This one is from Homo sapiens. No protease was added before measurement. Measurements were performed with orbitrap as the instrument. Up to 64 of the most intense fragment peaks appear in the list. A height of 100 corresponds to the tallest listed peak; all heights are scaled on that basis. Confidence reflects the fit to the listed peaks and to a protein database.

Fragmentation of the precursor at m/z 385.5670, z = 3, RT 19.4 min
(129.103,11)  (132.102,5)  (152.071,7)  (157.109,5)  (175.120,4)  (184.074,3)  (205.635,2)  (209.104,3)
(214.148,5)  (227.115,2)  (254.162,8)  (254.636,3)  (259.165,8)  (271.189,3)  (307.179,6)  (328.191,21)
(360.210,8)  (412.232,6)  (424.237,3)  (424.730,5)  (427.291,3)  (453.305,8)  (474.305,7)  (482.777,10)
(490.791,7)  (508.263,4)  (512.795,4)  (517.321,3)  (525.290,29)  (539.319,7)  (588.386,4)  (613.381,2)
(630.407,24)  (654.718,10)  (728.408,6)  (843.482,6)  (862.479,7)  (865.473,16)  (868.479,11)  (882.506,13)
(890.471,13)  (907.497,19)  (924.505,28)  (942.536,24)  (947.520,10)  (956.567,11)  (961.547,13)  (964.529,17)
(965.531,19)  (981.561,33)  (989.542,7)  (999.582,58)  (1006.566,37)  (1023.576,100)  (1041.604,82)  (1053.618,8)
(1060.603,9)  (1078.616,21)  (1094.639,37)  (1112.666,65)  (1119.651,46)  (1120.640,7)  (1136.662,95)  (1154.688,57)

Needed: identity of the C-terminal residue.
It is leucine or isoleucine (L/I).

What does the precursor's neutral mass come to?
1153.679 Da, i.e. (m/z − 1.00728) × 3.

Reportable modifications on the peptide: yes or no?
None.

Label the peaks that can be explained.
132.102 (y1 +I), 474.305 (y4 +SRV), 630.407 (y5 +R), 254.162 (b2 +RP), 205.635 (b3^2 +R), 525.290 (b4 +D), 613.381 (y5-17), 728.408 (y6-17), 981.561 (y8-17), 490.791 (y8-18^2), 508.263 (b4-17), 254.636 (b4-17^2), 907.497 (b7-17), 1006.566 (b8-17), 1154.688 (p)

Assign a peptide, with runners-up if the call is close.
1) RPRDRSRVI (confidence 0.99)

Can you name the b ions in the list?
b2, b3 and b4.

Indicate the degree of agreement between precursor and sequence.
The computed m/z is 385.5670; the error is therefore 0.0 ppm.